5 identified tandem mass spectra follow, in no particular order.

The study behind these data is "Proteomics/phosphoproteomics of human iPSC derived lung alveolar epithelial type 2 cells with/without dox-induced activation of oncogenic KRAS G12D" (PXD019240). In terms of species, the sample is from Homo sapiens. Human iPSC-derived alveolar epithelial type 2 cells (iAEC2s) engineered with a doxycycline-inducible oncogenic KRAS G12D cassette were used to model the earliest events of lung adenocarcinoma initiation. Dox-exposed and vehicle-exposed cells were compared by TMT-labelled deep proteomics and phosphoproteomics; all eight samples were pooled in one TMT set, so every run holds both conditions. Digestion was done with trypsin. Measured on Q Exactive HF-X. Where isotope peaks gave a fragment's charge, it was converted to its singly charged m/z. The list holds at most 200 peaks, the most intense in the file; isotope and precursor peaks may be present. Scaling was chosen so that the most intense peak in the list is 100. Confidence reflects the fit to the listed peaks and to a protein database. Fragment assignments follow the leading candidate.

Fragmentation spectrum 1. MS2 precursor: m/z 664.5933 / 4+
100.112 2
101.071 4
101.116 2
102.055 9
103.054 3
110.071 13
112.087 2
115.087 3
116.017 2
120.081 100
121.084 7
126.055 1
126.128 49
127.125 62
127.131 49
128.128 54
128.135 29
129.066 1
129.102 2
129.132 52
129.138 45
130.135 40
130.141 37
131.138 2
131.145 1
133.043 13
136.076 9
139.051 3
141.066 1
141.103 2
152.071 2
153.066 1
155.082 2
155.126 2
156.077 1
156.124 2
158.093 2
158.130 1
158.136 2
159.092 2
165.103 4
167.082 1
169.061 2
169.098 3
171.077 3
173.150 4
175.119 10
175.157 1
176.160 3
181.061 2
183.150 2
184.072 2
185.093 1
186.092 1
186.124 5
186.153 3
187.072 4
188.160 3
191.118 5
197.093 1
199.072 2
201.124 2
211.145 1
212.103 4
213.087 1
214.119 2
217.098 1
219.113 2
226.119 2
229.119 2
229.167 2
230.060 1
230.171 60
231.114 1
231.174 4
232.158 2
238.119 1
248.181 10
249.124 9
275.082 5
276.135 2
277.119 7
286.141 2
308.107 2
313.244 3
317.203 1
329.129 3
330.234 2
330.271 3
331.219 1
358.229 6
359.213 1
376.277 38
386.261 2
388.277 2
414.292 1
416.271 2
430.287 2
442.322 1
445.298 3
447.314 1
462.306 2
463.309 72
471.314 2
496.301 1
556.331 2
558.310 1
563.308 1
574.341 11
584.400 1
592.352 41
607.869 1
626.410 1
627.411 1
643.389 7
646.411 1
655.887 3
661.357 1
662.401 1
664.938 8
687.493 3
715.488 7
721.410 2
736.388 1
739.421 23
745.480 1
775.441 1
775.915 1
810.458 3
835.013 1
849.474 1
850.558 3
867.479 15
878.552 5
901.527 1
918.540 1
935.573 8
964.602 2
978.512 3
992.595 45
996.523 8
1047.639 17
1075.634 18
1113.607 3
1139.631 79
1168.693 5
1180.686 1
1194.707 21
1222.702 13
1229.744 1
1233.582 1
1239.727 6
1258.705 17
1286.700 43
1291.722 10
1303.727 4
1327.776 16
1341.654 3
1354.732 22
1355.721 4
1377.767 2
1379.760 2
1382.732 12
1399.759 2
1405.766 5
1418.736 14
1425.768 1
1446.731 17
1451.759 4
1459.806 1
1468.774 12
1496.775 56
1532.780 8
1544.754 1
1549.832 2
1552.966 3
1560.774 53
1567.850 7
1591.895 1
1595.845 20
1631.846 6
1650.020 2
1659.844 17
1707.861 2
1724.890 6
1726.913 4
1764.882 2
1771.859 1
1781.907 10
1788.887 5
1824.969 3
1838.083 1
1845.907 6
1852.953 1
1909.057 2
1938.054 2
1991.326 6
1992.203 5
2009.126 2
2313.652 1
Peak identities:
376.277: y1 +K[TMT6plex]
463.309: y2 +S
232.158: y2++
592.352: y3 +E
739.421: y4 +F
810.458: y5 +A
867.479: y6 +G
996.523: y7 +E
358.229: b1 +[TMT6plex]-Q
715.488: b2 +K[TMT6plex]
878.552: b3 +Y
935.573: b4 +G
992.595: b5 +G
1139.631: b6 +M[Oxidation]
1286.700: b7 +F
1446.731: b8 +C[Carbamidomethyl]
1560.774: b9 +N
1659.844: b10 +V
1788.887: b11 +E
1845.907: b12 +G
445.298: y2-H2O
574.341: y3-H2O
721.410: y4-H2O
849.474: y6-H2O
978.512: y7-H2O
918.540: b4-NH3
1075.634: b6-CH4SO
1222.702: b7-CH4SO
1382.732: b8-CH4SO
1496.775: b9-CH4SO
1595.845: b10-CH4SO
1724.890: b11-CH4SO
1771.859: b11-NH3
1781.907: b12-CH4SO
1852.953: b13-CH4SO
330.234: a1
687.493: a2
850.558: a3
964.602: a5
1258.705: a7
1418.736: a8
1532.780: a9
1631.846: a10
129.066: int(GA)
169.061: int(EG-H2O)
186.124: int(NV-CO)
187.072: int(EG)
191.118: int(AF-CO)
201.124: int(VE-CO)
214.119: int(NV)
219.113: int(AF)
229.119: int(VE)
249.124: int(FE-CO)
275.082: int(C[Carbamidomethyl]N)
276.135: int(GAF)
277.119: int(FE)
286.141: int(VEG)
308.107: int(FC[Carbamidomethyl])
101.071: immonium Q
102.055: immonium E
120.081: immonium F
133.043: immonium C(cam)
136.076: immonium Y
230.171: cleaved tag
126.128: reporter ion
127.125: reporter ion
127.131: reporter ion
128.128: reporter ion
128.135: reporter ion
129.132: reporter ion
129.138: reporter ion
130.135: reporter ion
130.141: reporter ion
131.138: reporter ion
131.145: reporter ion
121.084: immonium F iso1
231.174: cleaved tag iso1
Interpretation: [TMT6plex]-QK[TMT6plex]YGGM[Oxidation]FC[Carbamidomethyl]NVEGAFESK[TMT6plex]
How sure: very strong
Modified residues: a TMT 6/10/11-plex tag on the N-terminus, a TMT 6/10/11-plex tag on K2, oxidation on M6, carbamidomethylation on C8 and a TMT 6/10/11-plex tag on K17
Precursor mass error: -0.0 ppm
Source protein: Isoform LCRMP-4 of Dihydropyrimidinase-related protein 3 (DPYSL3, Q14195-2)

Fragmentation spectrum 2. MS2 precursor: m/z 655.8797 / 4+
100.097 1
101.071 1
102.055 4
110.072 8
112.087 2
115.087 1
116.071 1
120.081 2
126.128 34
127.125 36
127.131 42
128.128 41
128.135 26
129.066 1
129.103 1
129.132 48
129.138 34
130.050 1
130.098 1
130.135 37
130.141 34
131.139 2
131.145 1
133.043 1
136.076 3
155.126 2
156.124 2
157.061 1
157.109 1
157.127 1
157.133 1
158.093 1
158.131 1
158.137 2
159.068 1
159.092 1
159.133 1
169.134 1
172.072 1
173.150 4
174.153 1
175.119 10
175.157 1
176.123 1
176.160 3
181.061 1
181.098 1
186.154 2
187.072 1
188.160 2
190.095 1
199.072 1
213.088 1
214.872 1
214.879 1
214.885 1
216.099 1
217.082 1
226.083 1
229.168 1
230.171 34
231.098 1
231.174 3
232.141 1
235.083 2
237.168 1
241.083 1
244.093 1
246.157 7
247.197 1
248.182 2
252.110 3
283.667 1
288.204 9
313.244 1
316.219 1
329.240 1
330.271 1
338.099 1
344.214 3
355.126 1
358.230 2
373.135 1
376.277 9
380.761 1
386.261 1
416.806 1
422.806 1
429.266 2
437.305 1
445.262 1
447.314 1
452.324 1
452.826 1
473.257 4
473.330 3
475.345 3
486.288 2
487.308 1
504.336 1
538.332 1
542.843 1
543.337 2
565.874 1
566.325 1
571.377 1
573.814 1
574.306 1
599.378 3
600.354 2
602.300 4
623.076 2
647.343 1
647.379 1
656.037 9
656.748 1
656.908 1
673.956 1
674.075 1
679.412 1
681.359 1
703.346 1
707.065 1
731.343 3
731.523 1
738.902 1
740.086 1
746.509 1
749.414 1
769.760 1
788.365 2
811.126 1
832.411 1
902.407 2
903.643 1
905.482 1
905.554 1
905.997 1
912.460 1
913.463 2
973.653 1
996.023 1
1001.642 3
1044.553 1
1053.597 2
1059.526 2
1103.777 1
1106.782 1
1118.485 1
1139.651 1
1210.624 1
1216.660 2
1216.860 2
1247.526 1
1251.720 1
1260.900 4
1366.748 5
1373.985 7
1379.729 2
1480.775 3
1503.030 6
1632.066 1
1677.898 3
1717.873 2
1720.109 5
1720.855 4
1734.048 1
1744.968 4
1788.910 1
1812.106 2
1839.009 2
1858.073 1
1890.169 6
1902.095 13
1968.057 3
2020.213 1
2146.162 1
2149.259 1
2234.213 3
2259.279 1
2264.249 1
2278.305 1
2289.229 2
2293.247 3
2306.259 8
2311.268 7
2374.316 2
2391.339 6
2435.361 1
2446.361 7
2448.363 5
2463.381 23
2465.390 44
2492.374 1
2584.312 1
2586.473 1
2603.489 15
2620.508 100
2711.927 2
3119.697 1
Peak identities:
376.277: y1 +K[TMT6plex]
475.345: y2 +V
416.806: y3++ +K[TMT6plex]
903.643: y4 +A
452.324: y4++
1260.900: y5 +K[TMT6plex]
1373.985: y6 +I
1503.030: y7 +E
1632.066: y8 +E
1890.169: y11 +GNS
344.214: b1 +[TMT6plex]-N
473.257: b2 +E
602.300: b3 +E
731.343: b4 +E
788.365: b5 +G
902.407: b6 +N
1118.485: b8 +SE
1247.526: b9 +E
1717.873: b11 +IK[TMT6plex]
1788.910: b12 +A
2146.162: b13 +K[TMT6plex]
2259.279: y14-H2O
316.219: a1
445.262: a2
574.306: a3
703.346: a4
2620.508: precursor
102.055: immonium E
230.171: cleaved tag
126.128: reporter ion
127.125: reporter ion
127.131: reporter ion
128.128: reporter ion
128.135: reporter ion
129.132: reporter ion
129.138: reporter ion
130.135: reporter ion
130.141: reporter ion
131.139: reporter ion
131.145: reporter ion
231.174: cleaved tag iso1
452.826: y4++ iso1
Interpretation: [TMT6plex]-NEEEGNSEEIK[TMT6plex]AK[TMT6plex]VK[TMT6plex]
How sure: strong
Modified residues: a TMT 6/10/11-plex tag on the N-terminus, a TMT 6/10/11-plex tag on K11, a TMT 6/10/11-plex tag on K13 and a TMT 6/10/11-plex tag on K15
Precursor mass error: +0.2 ppm
Source protein: CAAX prenyl protease 1 homolog (ZMPSTE24, O75844)

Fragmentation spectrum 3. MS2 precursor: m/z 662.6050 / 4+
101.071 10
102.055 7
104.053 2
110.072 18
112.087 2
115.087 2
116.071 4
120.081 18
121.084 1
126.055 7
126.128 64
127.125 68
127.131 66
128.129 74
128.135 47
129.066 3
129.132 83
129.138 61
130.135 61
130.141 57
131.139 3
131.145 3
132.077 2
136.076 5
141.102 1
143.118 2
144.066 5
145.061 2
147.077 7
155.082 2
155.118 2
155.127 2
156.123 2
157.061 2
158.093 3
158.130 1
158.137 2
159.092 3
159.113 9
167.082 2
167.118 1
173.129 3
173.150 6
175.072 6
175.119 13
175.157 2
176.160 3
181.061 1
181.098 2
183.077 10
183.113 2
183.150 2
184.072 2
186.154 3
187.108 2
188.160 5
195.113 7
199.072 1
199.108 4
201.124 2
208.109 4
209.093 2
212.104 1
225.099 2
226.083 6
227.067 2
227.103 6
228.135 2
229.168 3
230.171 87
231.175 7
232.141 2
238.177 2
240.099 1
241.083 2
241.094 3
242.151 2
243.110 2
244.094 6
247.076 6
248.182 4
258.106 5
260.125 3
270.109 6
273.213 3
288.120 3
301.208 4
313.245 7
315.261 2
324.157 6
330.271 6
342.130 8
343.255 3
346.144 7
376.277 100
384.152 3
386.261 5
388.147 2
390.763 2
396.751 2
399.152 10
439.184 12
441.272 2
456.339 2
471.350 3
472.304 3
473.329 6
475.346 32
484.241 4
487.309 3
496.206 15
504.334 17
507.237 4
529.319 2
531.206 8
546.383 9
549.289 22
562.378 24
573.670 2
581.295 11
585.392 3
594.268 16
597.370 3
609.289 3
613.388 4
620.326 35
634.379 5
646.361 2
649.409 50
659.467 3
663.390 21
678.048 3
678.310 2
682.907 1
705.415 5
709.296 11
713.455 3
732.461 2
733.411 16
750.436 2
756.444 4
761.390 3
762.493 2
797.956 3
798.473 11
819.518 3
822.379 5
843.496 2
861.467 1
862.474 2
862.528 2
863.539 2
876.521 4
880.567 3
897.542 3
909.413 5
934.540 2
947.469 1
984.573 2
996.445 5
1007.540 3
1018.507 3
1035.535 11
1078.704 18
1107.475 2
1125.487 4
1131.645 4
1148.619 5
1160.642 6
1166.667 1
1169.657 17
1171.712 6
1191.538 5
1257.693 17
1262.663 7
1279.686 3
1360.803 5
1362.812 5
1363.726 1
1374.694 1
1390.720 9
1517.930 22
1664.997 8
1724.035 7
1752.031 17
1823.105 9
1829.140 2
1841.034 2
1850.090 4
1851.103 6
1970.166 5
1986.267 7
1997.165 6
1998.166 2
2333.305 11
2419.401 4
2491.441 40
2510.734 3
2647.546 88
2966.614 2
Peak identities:
376.277: y1 +K[TMT6plex]
475.346: y2 +V
238.177: y2++
562.378: y3 +S
649.409: y4 +S
762.493: y5 +I
819.518: y6 +G
934.540: y7 +D
1160.642: y9 +PE
1257.693: y10 +P
144.066: b1 +[Acetyl]-T
288.120: b3 +GS
531.206: b5 +NE
1035.535: b7 +FK[TMT6plex]
1148.619: b8 +L
1262.663: b9 +N
1390.720: b10 +Q
183.077: b2-H2O
270.109: b3-H2O
384.152: b4-H2O
1018.507: b7-NH3
116.071: a1
260.125: a3
1007.540: a7
324.157: int(PPE)
342.130: int(PED)
388.147: int(GSNE)
399.152: int(PEDG)
439.184: int(PPED)
496.206: int(PPEDG)
585.392: int(K[TMT6plex]LN)
609.289: int(PPEDGI)
634.379: int(EFK[TMT6plex])
713.455: int(K[TMT6plex]LNQ)
732.461: int(FK[TMT6plex]LN)
101.071: immonium Q
102.055: immonium E
120.081: immonium F
230.171: cleaved tag
126.128: reporter ion
127.125: reporter ion
127.131: reporter ion
128.129: reporter ion
128.135: reporter ion
129.132: reporter ion
129.138: reporter ion
130.135: reporter ion
130.141: reporter ion
131.139: reporter ion
131.145: reporter ion
121.084: immonium F iso1
231.175: cleaved tag iso1
Interpretation: [Acetyl]-TGSNEFK[TMT6plex]LNQPPEDGISSVK[TMT6plex]
How sure: very strong
Modified residues: acetylation on the N-terminus, a TMT 6/10/11-plex tag on K7 and a TMT 6/10/11-plex tag on K20
Precursor mass error: +0.1 ppm
Source protein: Mitotic checkpoint protein BUB3 (BUB3, O43684)

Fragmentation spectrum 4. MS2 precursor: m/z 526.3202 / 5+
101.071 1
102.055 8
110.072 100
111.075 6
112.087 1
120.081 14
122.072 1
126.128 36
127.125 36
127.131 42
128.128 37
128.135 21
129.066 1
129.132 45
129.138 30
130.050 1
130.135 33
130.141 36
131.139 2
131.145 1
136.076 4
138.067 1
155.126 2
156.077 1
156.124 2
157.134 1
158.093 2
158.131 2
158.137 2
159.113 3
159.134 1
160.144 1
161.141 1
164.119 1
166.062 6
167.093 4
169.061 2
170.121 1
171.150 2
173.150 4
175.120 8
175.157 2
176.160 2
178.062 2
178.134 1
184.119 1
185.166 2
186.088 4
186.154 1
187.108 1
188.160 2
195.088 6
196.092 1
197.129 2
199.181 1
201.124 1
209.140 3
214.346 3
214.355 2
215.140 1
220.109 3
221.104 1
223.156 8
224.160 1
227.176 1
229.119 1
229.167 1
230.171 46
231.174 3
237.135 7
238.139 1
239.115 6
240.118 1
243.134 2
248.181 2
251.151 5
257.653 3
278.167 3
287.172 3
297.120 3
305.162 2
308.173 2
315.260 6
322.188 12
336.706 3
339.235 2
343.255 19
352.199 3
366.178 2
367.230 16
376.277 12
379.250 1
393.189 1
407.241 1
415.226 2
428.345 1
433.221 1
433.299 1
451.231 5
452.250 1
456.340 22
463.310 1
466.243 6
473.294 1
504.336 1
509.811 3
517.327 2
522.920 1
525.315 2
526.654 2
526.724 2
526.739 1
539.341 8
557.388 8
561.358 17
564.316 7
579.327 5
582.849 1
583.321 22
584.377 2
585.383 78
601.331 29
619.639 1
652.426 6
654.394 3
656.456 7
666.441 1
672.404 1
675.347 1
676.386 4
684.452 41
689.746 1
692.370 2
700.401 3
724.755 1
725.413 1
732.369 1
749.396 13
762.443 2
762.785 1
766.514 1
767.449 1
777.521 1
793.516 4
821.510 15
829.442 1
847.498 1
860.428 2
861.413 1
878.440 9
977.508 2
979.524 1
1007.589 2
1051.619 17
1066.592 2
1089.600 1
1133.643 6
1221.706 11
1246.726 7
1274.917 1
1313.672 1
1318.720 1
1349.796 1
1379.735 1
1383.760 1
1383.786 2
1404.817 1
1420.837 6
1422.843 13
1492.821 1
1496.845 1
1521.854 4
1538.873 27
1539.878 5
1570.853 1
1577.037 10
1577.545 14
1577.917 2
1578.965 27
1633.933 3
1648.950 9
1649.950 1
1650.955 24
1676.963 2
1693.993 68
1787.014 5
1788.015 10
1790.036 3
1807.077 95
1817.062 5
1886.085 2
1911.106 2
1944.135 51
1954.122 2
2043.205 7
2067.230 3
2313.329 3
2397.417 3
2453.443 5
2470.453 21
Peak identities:
376.277: y1 +K[TMT6plex]
504.336: y2 +Q
561.358: y3 +G
676.386: y4 +D
517.327: y5++ +K[TMT6plex]
582.849: y6++ +M
1221.706: y7 +G
1578.965: y8 +K[TMT6plex]
1693.993: y9 +D
847.498: y9++
1807.077: y10 +I
1944.135: y11 +H
2043.205: y12 +V
724.755: y13+++ +E
762.443: y14+++ +L
343.255: b1 +[TMT6plex]-I
456.340: b2 +L
585.383: b3 +E
684.452: b4 +V
821.510: b5 +H
2067.230: b12
689.746: b12+++
1676.963: y9-NH3
1790.036: y10-NH3
666.441: b4-H2O
1577.917: b10-NH3
315.260: a1
428.345: a2
557.388: a3
656.456: a4
793.516: a5
522.920: precursor-NH3^5
158.093: int(GQ-CO)
186.088: int(GQ)
201.124: int(EV-CO)
209.140: int(VH-CO)
215.140: int(LE-CO)
223.156: int(HI-CO)
229.119: int(EV)
237.135: int(VH)
243.134: int(LE)
251.151: int(HI)
366.178: int(EVH)
473.294: int(DK[TMT6plex])
101.071: immonium Q
102.055: immonium E
110.072: immonium H
230.171: cleaved tag
126.128: reporter ion
127.125: reporter ion
127.131: reporter ion
128.128: reporter ion
128.135: reporter ion
129.132: reporter ion
129.138: reporter ion
130.135: reporter ion
130.141: reporter ion
131.139: reporter ion
131.145: reporter ion
111.075: immonium H iso1
224.160: int(HI-CO) iso1
231.174: cleaved tag iso1
238.139: int(VH) iso1
Interpretation: [TMT6plex]-ILEVHIDK[TMT6plex]GMK[TMT6plex]DGQK[TMT6plex]
How sure: strong
Other possibilities: [TMT6plex]-IIEVHVEK[TMT6plex]GMK[TMT6plex]DGQK[TMT6plex] - very weak
More than one peptide fits the precursor and some of the fragments.
Modified residues: a TMT 6/10/11-plex tag on the N-terminus, a TMT 6/10/11-plex tag on K8, a TMT 6/10/11-plex tag on K11 and a TMT 6/10/11-plex tag on K15
Precursor mass error: -0.2 ppm
Source protein: DnaJ homolog subfamily A member 1 (DNAJA1, P31689)

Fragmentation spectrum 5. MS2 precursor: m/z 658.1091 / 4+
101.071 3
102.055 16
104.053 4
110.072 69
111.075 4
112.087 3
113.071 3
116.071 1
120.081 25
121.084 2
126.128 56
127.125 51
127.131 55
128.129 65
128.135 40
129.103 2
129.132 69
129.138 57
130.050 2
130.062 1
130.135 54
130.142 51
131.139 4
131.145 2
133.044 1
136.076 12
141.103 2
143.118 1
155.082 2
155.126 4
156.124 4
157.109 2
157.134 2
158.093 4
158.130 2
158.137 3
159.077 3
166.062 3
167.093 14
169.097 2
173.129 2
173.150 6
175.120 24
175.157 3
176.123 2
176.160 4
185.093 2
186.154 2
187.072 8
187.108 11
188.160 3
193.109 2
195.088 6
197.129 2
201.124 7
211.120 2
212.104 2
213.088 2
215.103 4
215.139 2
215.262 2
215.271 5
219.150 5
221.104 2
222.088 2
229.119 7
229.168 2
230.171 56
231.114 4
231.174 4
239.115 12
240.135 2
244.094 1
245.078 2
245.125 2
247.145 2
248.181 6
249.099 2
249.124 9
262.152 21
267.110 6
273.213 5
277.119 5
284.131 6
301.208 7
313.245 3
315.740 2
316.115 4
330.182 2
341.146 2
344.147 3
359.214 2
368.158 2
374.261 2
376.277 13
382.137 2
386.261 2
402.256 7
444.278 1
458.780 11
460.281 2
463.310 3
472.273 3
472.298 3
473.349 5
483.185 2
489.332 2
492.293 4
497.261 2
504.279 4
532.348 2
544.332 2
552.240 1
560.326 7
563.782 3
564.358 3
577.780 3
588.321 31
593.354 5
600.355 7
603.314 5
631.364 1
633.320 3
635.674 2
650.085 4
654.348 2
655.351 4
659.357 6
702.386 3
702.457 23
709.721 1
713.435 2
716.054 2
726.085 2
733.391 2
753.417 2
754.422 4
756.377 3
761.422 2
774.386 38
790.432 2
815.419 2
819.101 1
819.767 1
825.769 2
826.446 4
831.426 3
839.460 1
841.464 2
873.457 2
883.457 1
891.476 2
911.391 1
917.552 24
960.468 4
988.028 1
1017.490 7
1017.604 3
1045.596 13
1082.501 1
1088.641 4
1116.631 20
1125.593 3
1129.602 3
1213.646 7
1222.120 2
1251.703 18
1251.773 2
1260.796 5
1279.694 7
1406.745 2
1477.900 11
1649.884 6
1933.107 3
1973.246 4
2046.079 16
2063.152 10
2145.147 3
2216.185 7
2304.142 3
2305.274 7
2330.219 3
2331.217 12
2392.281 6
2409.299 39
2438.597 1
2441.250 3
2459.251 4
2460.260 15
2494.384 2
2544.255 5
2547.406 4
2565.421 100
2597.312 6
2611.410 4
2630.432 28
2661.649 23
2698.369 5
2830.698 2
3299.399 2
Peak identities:
175.120: y1 +R
262.152: y2 +S
504.279: y4 +LE
633.320: y5 +E
702.457: b2 +[TMT6plex]-K[TMT6plex]D
458.780: b4++ +VD
1045.596: b5 +E
1116.631: b6 +A
1279.694: b7 +Y
819.101: b15+++
157.109: y1-H2O
158.093: y1-NH3
245.125: y2-NH3
1649.884: y12-CH4SO
1933.107: b11-CH4SO
1017.604: a5
1088.641: a6
1251.703: a7
102.055: immonium E
104.053: immonium M
112.087: immonium R-NH3
136.076: immonium Y
230.171: cleaved tag
126.128: reporter ion
127.125: reporter ion
127.131: reporter ion
128.129: reporter ion
128.135: reporter ion
129.132: reporter ion
129.138: reporter ion
130.135: reporter ion
130.142: reporter ion
131.139: reporter ion
131.145: reporter ion
176.123: y1 iso1
231.174: cleaved tag iso1
Interpretation: [TMT6plex]-K[TMT6plex]DVDEAYM[Oxidation]NK[TMT6plex]VELESR
How sure: strong
Modified residues: a TMT 6/10/11-plex tag on the N-terminus, a TMT 6/10/11-plex tag on K1, oxidation on M8 and a TMT 6/10/11-plex tag on K10
Precursor mass error: +1.3 ppm
Source protein: Keratin, type II cytoskeletal 8 (KRT8, P05787)